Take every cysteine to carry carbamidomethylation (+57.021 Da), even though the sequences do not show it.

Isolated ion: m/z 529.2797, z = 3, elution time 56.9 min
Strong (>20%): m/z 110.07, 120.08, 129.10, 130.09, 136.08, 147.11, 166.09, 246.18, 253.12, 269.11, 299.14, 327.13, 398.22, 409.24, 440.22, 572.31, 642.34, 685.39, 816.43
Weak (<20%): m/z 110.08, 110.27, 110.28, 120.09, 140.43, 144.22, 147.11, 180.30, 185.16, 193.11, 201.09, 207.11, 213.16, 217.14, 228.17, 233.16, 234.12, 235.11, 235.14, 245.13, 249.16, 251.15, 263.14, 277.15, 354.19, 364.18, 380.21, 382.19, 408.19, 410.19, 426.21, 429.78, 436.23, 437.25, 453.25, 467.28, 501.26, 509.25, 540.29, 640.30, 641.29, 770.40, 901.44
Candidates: {"FIHMIQMLYYVK": "firm, 99%"}
Elemental formula: C77H116N16O16S2; Theoretical neutral mass: 1584.8197 Da; Protein match: Histamine N-methyltransferase (HNMT, P50135); Location: 138-149; Organism: Homo sapiens; Precursor neutral mass: 1584.817 Da; Stretches of unproven order: F1-H3, M4-I5
Annotated peaks:
immonium F: 120.08
immonium Y: 136.08
b3: 398.22
y4: 572.31
y2: 246.18
internal YY: 327.13
internal YY-CO: 299.14
y1: 147.11
immonium H: 110.07
y1-H2O: 129.10
y3: 409.24
y1-NH3: 130.09
y5: 685.39
y6: 816.43
b5: 642.34
internal HM: 269.11
internal LYY: 440.22
internal LY: 277.15
internal YV-CO: 235.14
internal LY-CO: 249.16
internal MI-CO: 217.14
y2-H2O: 228.17
b6: 770.40
a2: 233.16
internal MLY: 408.19
b7: 901.44
internal IHM: 382.19
b3-H2O: 380.21
internal MI: 245.13
internal IH: 251.15
internal YV: 263.14

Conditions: Organism(s): Homo sapiens. Method used for fragmentation: HCD.